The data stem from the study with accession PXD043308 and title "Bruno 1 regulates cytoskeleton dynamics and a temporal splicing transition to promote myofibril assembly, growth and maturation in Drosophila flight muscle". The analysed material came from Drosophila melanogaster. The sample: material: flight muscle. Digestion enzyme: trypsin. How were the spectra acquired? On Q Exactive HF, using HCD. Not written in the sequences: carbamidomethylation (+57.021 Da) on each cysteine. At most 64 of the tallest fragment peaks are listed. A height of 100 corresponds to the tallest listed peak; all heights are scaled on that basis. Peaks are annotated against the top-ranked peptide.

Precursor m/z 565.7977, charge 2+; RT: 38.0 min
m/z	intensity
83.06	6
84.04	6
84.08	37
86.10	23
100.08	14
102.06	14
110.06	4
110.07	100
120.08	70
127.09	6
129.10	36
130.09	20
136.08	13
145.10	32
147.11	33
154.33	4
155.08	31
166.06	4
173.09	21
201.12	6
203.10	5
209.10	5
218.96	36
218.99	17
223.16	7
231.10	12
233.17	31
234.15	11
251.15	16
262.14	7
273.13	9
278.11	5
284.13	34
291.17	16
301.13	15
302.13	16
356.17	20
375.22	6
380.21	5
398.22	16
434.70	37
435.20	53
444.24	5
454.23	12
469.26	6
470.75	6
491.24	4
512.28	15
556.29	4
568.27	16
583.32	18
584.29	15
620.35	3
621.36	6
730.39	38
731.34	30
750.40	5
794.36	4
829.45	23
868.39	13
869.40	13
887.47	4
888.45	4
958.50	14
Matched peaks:
147.11,y1
262.14,y2
375.22,y3
512.28,y4
583.32,y5
730.39,y6
829.45,y7
958.50,y8
173.09,b2
302.13,b3
129.10,y1-H2O
130.09,y1-NH3
470.75,y8-H2O(2+)
155.08,b2-H2O
284.13,b3-H2O
145.10,a2
203.10,int. TE-CO
209.10,int. AH
223.16,int. HI-CO
231.10,int. TE
251.15,int. HI
356.17,int. FAH
469.26,int. FAHI
84.04,immonium E-H2O
84.08,immonium K-NH3
86.10,immonium L/I
102.06,immonium E
110.07,immonium H
120.08,immonium F
Proposed peptide: ATEVFAHIDK 99%
PTMs: none; Formula: C51H79N13O16; Share of listed intensity explained: 60%; Bonds covered: 8 of 9; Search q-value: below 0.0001; Source protein: Small ribosomal subunit protein mS39 (Ptcd3, A1Z9A8); Position in protein: 567-576; Order not shown by the fragments: A1-T2
Likely also present: FLHYNYGSK/2 at m/z 564.78, with y2 234.15, y3 291.17, b3 398.22, y4 454.23, y5 568.27, y6 731.34, y7 868.39